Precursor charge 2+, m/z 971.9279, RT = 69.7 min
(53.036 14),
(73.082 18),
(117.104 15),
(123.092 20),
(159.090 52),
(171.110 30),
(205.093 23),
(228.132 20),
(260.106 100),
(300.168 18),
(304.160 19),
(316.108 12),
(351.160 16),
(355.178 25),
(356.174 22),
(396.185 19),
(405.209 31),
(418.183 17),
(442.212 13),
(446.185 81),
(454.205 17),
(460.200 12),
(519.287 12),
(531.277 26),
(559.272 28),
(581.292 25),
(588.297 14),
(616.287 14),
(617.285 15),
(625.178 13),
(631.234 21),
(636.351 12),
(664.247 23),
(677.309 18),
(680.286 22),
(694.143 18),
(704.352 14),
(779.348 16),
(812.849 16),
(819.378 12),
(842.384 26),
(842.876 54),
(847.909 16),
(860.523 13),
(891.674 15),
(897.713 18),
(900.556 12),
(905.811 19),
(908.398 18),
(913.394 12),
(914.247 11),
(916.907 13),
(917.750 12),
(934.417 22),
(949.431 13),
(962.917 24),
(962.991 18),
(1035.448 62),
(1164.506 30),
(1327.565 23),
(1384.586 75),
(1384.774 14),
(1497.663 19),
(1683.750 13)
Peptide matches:
  VC[Carbamidomethyl]WLGYETDDEGITER | 0.99
Chemical formula: C83H123N21O31S | Error: -0.1 ppm | Explained intensity: 53% | Bond coverage: 11 of 15 | Precursor neutral mass: 1941.841 Da
Interpreted peaks: 159.090 is imm. W, 260.106 is b2, 300.168 is internal WL, 304.160 is y2, 405.209 is y3, 418.183 is a3, 446.185 is b3, 460.200 is internal C[Carbamidomethyl]WL, 531.277 is a4, 559.272 is b4, 588.297 is a5, 616.287 is b5, 704.352 is y6, 779.348 is b6, 819.378 is y7, 842.384 is y14^2+, 908.398 is b7, 913.394 is y15-H2O^2+, 934.417 is y8, 962.917 is prec-H2O^2+, 1035.448 is y9, 1164.506 is y10, 1327.565 is y11, 1384.586 is y12, 1497.663 is y13, 1683.750 is y14

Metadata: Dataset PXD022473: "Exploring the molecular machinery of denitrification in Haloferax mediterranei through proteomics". Species: Haloferax mediterranei ATCC 33500. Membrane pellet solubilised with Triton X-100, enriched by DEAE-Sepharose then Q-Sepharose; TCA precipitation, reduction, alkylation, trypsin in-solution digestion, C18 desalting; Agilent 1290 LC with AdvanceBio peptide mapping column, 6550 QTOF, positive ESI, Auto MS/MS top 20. Sample conditions: strain: R-4 (ATCC 33500); material: membrane fraction (detergent micelles); genotype: wild type; treatment: anaerobic with 50 mM nitrate (denitrifying); time: 6 days anaerobic incubation; medium: 20% salt water with 0.5% yeast extract; extract: Triton X-100 solubilised membrane proteins; method: reversed-phase peptide LC, positive ESI QTOF, Auto MS/MS. The digesting enzyme was trypsin. Fragmentation method: CID.